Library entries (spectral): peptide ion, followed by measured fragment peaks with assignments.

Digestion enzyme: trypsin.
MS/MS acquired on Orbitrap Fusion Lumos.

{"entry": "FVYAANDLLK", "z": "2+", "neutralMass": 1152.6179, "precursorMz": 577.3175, "mz_array": [110.071, 120.081, 129.102, 130.086, 136.076, 147.113, 158.093, 169.061, 173.129, 175.119, 185.165, 186.088, 199.181, 201.124, 207.113, 216.099, 219.150, 230.078, 233.165, 235.108, 235.145, 247.145, 249.160, 260.198, 274.189, 301.115, 306.147, 343.162, 372.153, 373.282, 375.226, 385.207, 386.205, 410.209, 414.200, 457.243, 485.238, 488.310, 517.275, 535.217, 602.353, 603.279, 620.306, 631.277, 632.302, 634.300, 648.302, 673.390, 689.384, 698.326, 731.369, 744.426, 752.403, 797.398, 798.398, 820.426, 866.420, 867.420, 884.429, 885.432, 890.475, 907.490, 967.488, 1006.559], "intensity_array": [0.034, 0.761, 0.112, 0.043, 0.362, 0.092, 0.027, 0.024, 0.031, 0.124, 0.046, 0.082, 0.031, 0.040, 0.098, 0.023, 1.000, 0.043, 0.025, 0.094, 0.039, 0.284, 0.025, 0.076, 0.025, 0.080, 0.028, 0.052, 0.091, 0.075, 0.028, 0.028, 0.032, 0.027, 0.055, 0.056, 0.060, 0.048, 0.193, 0.101, 0.082, 0.049, 0.050, 0.047, 0.184, 0.024, 0.054, 0.278, 0.083, 0.030, 0.111, 0.373, 0.051, 0.032, 0.033, 0.043, 0.069, 0.076, 0.033, 0.035, 0.032, 0.822, 0.031, 0.058], "assignment": ["", "Imm-F", "y1-H2O+", "y1-NH3+", "Imm-Y", "y1+", "AN-CO internal", "", "", "", "", "AN internal", "", "", "YA-CO internal", "", "a2+", "ND internal", "", "YA internal", "", "b2+", "", "y2+", "", "AND internal", "YAA internal", "NDL internal", "AAND internal", "y3+", "", "", "", "b3+", "ANDL internal", "", "", "y4+", "", "", "y5+", "", "", "", "", "", "", "y6+", "", "", "", "y7+", "", "", "", "", "", "", "", "", "", "y8+", "", "y9+"]}
Estimated probability: 99%

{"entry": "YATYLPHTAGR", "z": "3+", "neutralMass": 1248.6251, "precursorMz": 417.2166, "mz_array": [119.049, 120.081, 129.102, 130.086, 136.076, 143.118, 145.097, 147.044, 147.113, 162.092, 166.061, 171.113, 173.092, 175.119, 201.124, 207.113, 215.140, 223.108, 233.165, 235.117, 237.124, 244.167, 246.181, 247.108, 249.161, 253.166, 261.157, 262.141, 265.119, 271.146, 276.139, 288.204, 290.151, 303.178, 310.668, 318.146, 319.673, 336.158, 346.975, 360.199, 376.219, 386.215, 404.226, 456.257, 457.260, 511.168, 523.274, 524.267, 532.290, 541.285, 578.305, 589.310, 593.305, 604.305, 620.328, 621.320, 638.338, 660.384, 661.343, 688.380, 719.382, 733.389, 751.422, 914.488], "intensity_array": [0.038, 0.044, 0.122, 0.078, 1.000, 0.023, 0.017, 0.024, 0.097, 0.014, 0.020, 0.020, 0.023, 0.065, 0.017, 0.254, 0.014, 0.014, 0.023, 0.108, 0.252, 0.013, 0.016, 0.019, 0.045, 0.013, 0.039, 0.063, 0.143, 0.132, 0.017, 0.018, 0.028, 0.039, 0.089, 0.150, 0.191, 0.024, 0.016, 0.018, 0.017, 0.022, 0.155, 0.077, 0.086, 0.019, 0.016, 0.015, 0.047, 0.095, 0.017, 0.103, 0.017, 0.016, 0.043, 0.041, 0.674, 0.093, 0.013, 0.060, 0.028, 0.018, 0.082, 0.035], "assignment": ["", "", "", "", "Imm-Y", "", "AT-CO internal", "", "", "", "", "", "AT internal", "y1+", "", "a2+", "", "", "", "PH internal", "TY-CO internal", "", "", "TY-H2O internal", "", "", "", "y5-H2O++", "TY internal", "y5++", "", "", "", "y3+", "y6-H2O++", "b3-H2O+", "y6++", "b3+", "", "", "y7++", "y4-H2O+", "y4+", "", "", "", "y5-H2O+", "", "", "y5+", "", "", "", "", "y6-H2O+", "", "y6+", "", "", "", "", "", "y7+", "y8+"]}
Estimated probability: 98%

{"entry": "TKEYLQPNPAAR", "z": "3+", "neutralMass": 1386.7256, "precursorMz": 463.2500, "mz_array": [122.438, 129.102, 130.086, 136.066, 136.076, 147.113, 156.508, 158.093, 167.082, 171.077, 173.129, 175.119, 184.109, 187.145, 193.097, 207.627, 212.103, 221.093, 247.621, 258.142, 258.849, 270.648, 275.556, 317.193, 352.683, 358.047, 359.030, 359.198, 360.029, 397.224, 403.233, 414.248, 458.572, 470.228, 522.260, 528.287, 539.257, 540.291, 541.296, 578.760, 587.759, 625.343, 626.355, 635.339, 704.365, 761.379, 763.398, 1096.712], "intensity_array": [0.050, 0.470, 0.086, 0.070, 0.856, 0.246, 0.083, 0.070, 0.089, 0.068, 0.160, 0.381, 0.121, 0.129, 0.117, 0.139, 0.214, 0.087, 0.069, 0.106, 0.072, 0.283, 0.072, 0.111, 0.092, 0.080, 0.143, 0.103, 0.118, 0.128, 0.158, 1.000, 0.080, 0.129, 0.151, 0.103, 0.103, 0.142, 0.206, 0.081, 0.165, 0.747, 0.183, 0.122, 0.145, 0.278, 0.113, 0.087], "assignment": ["", "", "", "", "Imm-Y", "", "", "y1-NH3+", "", "", "", "y1+", "PN-CO internal", "", "", "y4++", "PN internal", "", "", "", "", "", "", "y3+", "", "", "", "b3+", "", "y4-NH3+", "", "y4+", "", "", "b4+", "y5+", "", "", "", "", "", "y6+", "", "b5+", "", "", "b6+", ""]}
Estimated probability: 99%

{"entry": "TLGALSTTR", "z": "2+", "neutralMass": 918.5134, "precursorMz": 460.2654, "mz_array": [101.071, 102.055, 110.072, 112.087, 117.103, 120.081, 129.103, 130.086, 136.076, 141.103, 143.118, 147.113, 158.093, 169.098, 171.113, 173.129, 175.119, 183.113, 185.165, 187.145, 197.129, 201.124, 213.160, 215.140, 219.150, 242.151, 245.126, 272.162, 274.189, 282.183, 289.164, 300.193, 372.710, 409.208, 418.206, 420.221, 429.732, 464.247, 478.733, 487.246, 490.299, 507.254, 557.280, 560.266, 568.778, 577.333, 591.308, 618.359, 620.337, 648.370, 659.419, 674.381, 688.369, 689.362, 690.352, 705.390, 707.370, 719.427, 720.356, 790.464, 806.435, 818.468, 819.452, 822.409], "intensity_array": [0.071, 0.052, 0.036, 0.035, 0.042, 0.078, 0.165, 0.037, 0.403, 0.032, 0.065, 0.092, 0.042, 0.033, 0.044, 0.182, 0.232, 0.033, 0.563, 0.899, 0.147, 0.113, 0.173, 0.234, 0.043, 0.033, 0.053, 0.071, 0.042, 0.062, 0.073, 0.045, 0.040, 0.031, 0.035, 0.091, 0.281, 0.131, 0.042, 0.207, 0.046, 0.266, 0.034, 0.035, 0.231, 0.147, 0.036, 0.076, 0.094, 0.076, 0.037, 0.048, 0.042, 0.050, 0.032, 1.000, 0.952, 0.035, 0.089, 0.054, 0.082, 0.038, 0.036, 0.042], "assignment": ["", "", "", "Imm-R-NH3", "", "", "", "", "", "", "", "", "y1-NH3+", "", "", "", "y1+", "", "", "a2+", "b2-H2O+", "", "", "b2+", "", "LGA internal", "", "b3+", "", "", "", "", "", "", "", "", "", "y4+", "", "", "", "", "", "", "", "y5+", "", "", "", "y6+", "", "", "y7-NH3+", "", "", "y7+", "", "", "", "", "", "y8+", "", ""]}
Estimated probability: 99%

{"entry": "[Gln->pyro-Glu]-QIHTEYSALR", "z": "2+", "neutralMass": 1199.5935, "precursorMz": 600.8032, "mz_array": [110.071, 120.081, 129.102, 130.086, 136.076, 143.118, 147.113, 157.134, 158.092, 171.113, 173.129, 175.119, 177.102, 181.097, 185.091, 185.165, 187.108, 187.145, 197.129, 201.124, 204.135, 205.099, 207.113, 210.026, 213.087, 213.160, 215.103, 215.139, 226.119, 229.118, 239.114, 243.134, 244.092, 288.204, 292.130, 334.188, 362.183, 445.219, 446.275, 459.263, 463.229, 479.742, 484.748, 487.261, 488.747, 574.289, 583.298, 591.800, 592.293, 604.321, 609.337, 738.379, 761.378, 821.411, 839.428, 849.404, 858.443, 862.432, 896.385, 916.353, 959.478, 986.490, 987.478, 1088.407], "intensity_array": [0.709, 0.335, 0.768, 0.163, 0.469, 0.108, 0.295, 0.088, 0.078, 0.127, 0.252, 0.523, 0.162, 0.070, 0.073, 0.122, 0.330, 0.106, 0.103, 0.255, 0.073, 0.096, 0.160, 0.081, 0.079, 0.101, 0.081, 0.199, 0.090, 0.074, 0.122, 0.092, 0.072, 0.132, 0.099, 0.157, 0.484, 0.105, 0.195, 0.071, 0.198, 0.493, 0.109, 0.092, 0.360, 0.198, 0.083, 0.561, 0.278, 0.200, 0.428, 0.587, 0.077, 0.092, 1.000, 0.108, 0.225, 0.083, 0.091, 0.103, 0.083, 0.110, 0.071, 0.137], "assignment": ["Imm-H", "", "", "", "Imm-Y", "", "", "", "y1-NH3+", "", "", "y1+", "", "", "", "", "", "", "a2+", "", "", "", "b2-H2O+", "", "", "", "", "", "", "", "HT internal", "", "", "y2+", "", "a3+", "b3+", "b4-H2O+", "y4+", "", "b4+", "y8-H2O++", "", "", "y8++", "", "", "precursor-H2O++", "precursor-NH3++", "", "y5+", "y6+", "", "y7-H2O+", "y7+", "", "", "", "b8-NH3+", "", "", "", "", ""]}
Estimated probability: 99%